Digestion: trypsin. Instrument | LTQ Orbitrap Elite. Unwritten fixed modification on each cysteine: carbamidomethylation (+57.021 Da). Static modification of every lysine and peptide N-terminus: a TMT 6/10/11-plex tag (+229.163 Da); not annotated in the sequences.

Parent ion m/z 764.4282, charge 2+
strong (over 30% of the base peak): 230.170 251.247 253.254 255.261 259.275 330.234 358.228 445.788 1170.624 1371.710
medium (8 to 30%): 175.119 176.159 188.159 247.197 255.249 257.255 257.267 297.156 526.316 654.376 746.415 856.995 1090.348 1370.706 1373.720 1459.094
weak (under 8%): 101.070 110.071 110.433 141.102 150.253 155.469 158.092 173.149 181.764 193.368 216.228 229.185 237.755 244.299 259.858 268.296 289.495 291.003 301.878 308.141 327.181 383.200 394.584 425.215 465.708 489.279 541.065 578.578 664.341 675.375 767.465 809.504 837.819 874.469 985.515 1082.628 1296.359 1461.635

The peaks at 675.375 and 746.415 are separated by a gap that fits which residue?
The gap amounts to 71.040; the matching residue is alanine (A) at residue mass 71.037.

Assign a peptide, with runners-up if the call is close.
QPAQQASVSNIR
P(correct): 99%

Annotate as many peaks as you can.
230.170 (tag ion); 1170.624 (y11); 330.234 (a1); 358.228 (b1); 297.156 (int PAQ); 175.119 (y1); 654.376 (b4); 526.316 (b3); 746.415 (y7); 101.070 (Imm-Q); 874.469 (y8); 675.375 (y6); 985.515 (y9-NH3); 489.279 (y4); 158.092 (y1-NH3); 425.215 (int PAQQ)

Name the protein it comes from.
Chromatin target of PRMT1 protein C-terminal domain-containing protein (AM593_05194, A0A3L5TT21), residues 30 to 41.

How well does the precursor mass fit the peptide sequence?
theoretical_mz=764.4257; error=+3.3 ppm.

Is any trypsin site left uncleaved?
No missed sites.